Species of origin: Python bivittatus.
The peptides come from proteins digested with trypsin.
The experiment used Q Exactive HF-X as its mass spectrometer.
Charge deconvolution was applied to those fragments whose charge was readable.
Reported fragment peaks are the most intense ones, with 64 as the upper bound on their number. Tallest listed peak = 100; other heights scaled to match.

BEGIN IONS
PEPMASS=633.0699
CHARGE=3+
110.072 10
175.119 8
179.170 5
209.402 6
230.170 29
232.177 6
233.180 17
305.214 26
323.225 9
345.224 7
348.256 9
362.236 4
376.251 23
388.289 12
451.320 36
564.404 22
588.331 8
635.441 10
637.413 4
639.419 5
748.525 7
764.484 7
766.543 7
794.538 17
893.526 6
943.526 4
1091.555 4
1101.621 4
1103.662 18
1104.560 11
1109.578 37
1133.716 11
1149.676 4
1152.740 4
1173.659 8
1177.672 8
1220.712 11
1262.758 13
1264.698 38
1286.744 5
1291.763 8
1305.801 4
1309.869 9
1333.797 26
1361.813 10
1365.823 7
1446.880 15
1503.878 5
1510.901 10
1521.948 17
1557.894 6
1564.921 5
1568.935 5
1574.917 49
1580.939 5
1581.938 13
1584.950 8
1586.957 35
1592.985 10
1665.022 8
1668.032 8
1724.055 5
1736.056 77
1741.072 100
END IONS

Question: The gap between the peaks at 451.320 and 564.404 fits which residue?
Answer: The gap is 113.084, which matches leucine or isoleucine (L/I), residue mass 113.084.

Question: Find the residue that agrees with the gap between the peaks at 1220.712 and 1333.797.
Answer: Difference 113.085, in line with leucine or isoleucine (L/I) (residue mass 113.084).

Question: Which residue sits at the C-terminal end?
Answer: Lysine (K).

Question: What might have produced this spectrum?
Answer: {"[+304.2071]-APDK[+304.2071]EAILK[+304.2071]": "99%"}

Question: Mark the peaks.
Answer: 305.214 -> cleaved tag; 348.256 -> a1; 376.251 -> b1; 451.320 -> y1; 564.404 -> y2; 588.331 -> b3; 748.525 -> y4; 1149.676 -> b5; 1220.712 -> b6; 1305.801 -> a7; 1309.869 -> y6; 1333.797 -> b7; 1446.880 -> b8; 1521.948 -> y8

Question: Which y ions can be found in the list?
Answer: y1, y2, y4, y6 and y8.

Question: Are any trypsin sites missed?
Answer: 1, located after K4.

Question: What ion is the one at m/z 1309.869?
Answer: The m/z 1309.869 peak is y6, meaning the last 6 residues (KEAILK), charge 1+.